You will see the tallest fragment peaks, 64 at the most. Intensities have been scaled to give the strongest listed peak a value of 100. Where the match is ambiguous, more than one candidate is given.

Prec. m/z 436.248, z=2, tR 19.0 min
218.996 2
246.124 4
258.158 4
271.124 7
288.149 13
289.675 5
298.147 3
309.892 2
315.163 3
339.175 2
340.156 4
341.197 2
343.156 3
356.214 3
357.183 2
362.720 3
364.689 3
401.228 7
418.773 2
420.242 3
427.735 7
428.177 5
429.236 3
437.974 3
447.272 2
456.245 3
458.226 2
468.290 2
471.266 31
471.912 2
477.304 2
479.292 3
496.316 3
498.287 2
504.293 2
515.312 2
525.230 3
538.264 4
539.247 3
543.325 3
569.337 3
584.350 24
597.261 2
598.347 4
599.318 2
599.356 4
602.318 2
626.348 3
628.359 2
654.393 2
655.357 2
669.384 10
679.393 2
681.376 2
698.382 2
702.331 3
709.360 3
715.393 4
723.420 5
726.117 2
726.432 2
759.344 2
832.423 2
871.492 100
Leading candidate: MRLPQAR
Confidence in the match: 0.90
Modified residues: none; Chemical formula: C36H66N14O9S; Calculated mass: 870.4858 Da; Protein: Peptide chain release factor 1 (prfA, Q9A9V5); Location: 1-7; Protein's organism: Caulobacter vibrioides; Measured neutral mass: 870.481 Da
Matched peaks:
- b2-NH3, 271.124
- b2, 288.149
- y3-NH3, 357.183
- b3, 401.228
- parent-NH3(2+), 427.735
- y4, 471.266
- b4, 498.287
- y5, 584.350
- a5, 598.347
- b5, 626.348
- y6-NH3, 723.420
- parent, 871.492

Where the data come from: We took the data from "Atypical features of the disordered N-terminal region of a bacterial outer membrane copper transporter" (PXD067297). organism=Caulobacter vibrioides NA1000. enzyme=trypsin. The mass spectrometer used for acquisition was timsTOF Pro.